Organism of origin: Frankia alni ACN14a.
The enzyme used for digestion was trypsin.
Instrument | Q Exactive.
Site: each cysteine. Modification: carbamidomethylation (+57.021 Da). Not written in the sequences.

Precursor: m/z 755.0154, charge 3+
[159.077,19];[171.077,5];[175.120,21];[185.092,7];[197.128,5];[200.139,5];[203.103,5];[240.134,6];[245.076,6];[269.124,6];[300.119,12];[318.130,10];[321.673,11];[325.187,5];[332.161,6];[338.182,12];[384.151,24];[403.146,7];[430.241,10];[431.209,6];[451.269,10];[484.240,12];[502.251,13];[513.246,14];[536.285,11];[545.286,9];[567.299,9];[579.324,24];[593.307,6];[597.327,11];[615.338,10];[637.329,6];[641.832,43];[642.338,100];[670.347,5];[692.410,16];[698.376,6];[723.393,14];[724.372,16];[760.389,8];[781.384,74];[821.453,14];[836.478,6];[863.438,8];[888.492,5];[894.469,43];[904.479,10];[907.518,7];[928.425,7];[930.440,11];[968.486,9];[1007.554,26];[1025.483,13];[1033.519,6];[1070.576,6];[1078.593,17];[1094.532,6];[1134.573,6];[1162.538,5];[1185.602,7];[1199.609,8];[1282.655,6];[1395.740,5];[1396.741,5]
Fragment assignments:
* 175.120 = y1
* 338.182 = y2
* 451.269 = y3
* 579.324 = y4
* 692.410 = y5
* 821.453 = y6
* 968.486 = y7
* 159.077 = b2
* 403.146 = b4
* 1134.573 = y9-CH4SO
Possible sequences:
1. SAEDLEKYETEM[Oxidation]ELQLYR [90%]
PTMs: oxidation on M12
Monoisotopic mass: 2262.0362 Da
Mass error: -5.2 ppm
Intensity explained: 16%
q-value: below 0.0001
Protein: Protein often found in Actinomycetes clustered with signal peptidase and/or RNaseHII (FRAAL5786, Q0RDP8)
Position in protein: 2-19
Organism: Frankia alni
Precursor neutral mass: 2262.024 Da